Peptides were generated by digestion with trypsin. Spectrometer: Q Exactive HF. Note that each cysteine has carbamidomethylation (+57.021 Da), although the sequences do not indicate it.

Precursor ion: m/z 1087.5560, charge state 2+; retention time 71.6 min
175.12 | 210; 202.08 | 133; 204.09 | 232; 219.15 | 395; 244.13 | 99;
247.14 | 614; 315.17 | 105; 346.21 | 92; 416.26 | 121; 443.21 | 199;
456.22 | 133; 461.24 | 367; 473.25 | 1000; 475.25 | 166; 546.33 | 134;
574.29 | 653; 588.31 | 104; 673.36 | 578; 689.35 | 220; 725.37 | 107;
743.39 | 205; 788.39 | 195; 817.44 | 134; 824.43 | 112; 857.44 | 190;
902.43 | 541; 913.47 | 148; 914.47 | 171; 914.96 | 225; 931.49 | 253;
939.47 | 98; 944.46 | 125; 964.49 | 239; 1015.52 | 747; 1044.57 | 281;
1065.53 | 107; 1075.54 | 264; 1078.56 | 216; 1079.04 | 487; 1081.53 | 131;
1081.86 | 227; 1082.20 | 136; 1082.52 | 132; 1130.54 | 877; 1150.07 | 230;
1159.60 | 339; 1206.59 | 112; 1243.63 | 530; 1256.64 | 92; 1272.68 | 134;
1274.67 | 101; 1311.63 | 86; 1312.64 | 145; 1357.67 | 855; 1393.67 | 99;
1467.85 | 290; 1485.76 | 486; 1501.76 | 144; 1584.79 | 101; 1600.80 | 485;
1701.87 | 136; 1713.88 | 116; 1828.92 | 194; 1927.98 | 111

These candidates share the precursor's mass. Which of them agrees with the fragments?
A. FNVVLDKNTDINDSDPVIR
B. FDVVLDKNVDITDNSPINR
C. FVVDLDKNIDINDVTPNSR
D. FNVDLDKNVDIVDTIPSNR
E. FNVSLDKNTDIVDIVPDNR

Option C, FVVDLDKNIDINDVTPNSR. Matched b and y ions per candidate: 2 for A, 12 for B, 29 for C, 3 for D and 2 for E.

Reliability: 99%
Peak identities: 175.12: y1; 202.08: NS internal; 219.15: a2; 244.13: DK internal; 247.14: b2; 346.21: b3; 443.21: VDLD internal; 456.22: y4-NH3; 461.24: b4; 473.25: y4; 574.29: y5; 673.36: y6; 689.35: b6; 743.39: y13++; 788.39: y7; 817.44: b7; 857.44: y15++; 902.43: y8; 913.47: b8-H2O; 914.47: b8-NH3; 914.96: y16++; 931.49: b8; 964.49: y17++; 1015.52: y9; 1044.57: b9; 1078.56: p-H2O++; 1079.04: p-NH3++; 1130.54: y10; 1159.60: b10; 1243.63: y11; 1272.68: b11; 1357.67: y12; 1485.76: y13; 1501.76: b13; 1701.87: b15; 1713.88: y15; 1828.92: y16; 1927.98: y17